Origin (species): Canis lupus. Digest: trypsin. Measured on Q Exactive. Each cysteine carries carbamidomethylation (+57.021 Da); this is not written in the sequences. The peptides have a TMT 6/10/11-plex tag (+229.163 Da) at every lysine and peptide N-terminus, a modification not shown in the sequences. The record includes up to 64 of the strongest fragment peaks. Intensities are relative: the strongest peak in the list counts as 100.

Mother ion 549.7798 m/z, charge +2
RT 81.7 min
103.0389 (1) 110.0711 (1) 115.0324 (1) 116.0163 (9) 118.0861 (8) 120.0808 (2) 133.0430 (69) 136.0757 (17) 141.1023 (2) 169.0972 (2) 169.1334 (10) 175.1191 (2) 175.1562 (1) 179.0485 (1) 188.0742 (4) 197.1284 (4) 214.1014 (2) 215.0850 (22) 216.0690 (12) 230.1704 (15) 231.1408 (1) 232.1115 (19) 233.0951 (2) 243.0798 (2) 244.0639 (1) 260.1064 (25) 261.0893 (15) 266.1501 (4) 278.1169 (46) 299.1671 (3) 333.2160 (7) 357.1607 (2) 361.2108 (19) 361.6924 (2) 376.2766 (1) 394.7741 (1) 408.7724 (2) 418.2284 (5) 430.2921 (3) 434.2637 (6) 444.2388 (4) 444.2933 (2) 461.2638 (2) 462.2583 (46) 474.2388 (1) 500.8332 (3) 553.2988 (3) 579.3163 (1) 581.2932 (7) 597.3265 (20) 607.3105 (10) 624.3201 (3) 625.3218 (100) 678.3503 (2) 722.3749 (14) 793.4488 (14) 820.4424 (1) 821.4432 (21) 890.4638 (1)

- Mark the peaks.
  625.3218 [b3]; 133.0430 [imm. C(cam)]; 278.1169 [y2]; 462.2583 [b2]; 260.1064 [y2-H2O]; 821.4432 [b5]; 597.3265 [a3]; 361.2108 [b1]; 136.0757 [imm. Y]; 230.1704 [cleaved tag]; 793.4488 [a5]; 722.3749 [b4]; 607.3105 [b3-H2O]; 169.1334 [internal-PV-CO]; 118.0861 [y1]; 333.2160 [a1]; 434.2637 [a2]; 197.1284 [internal-PV]; 357.1607 [internal-PVC]; 474.2388 [y4]

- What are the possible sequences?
  MTYPVCV (very strong, 99%)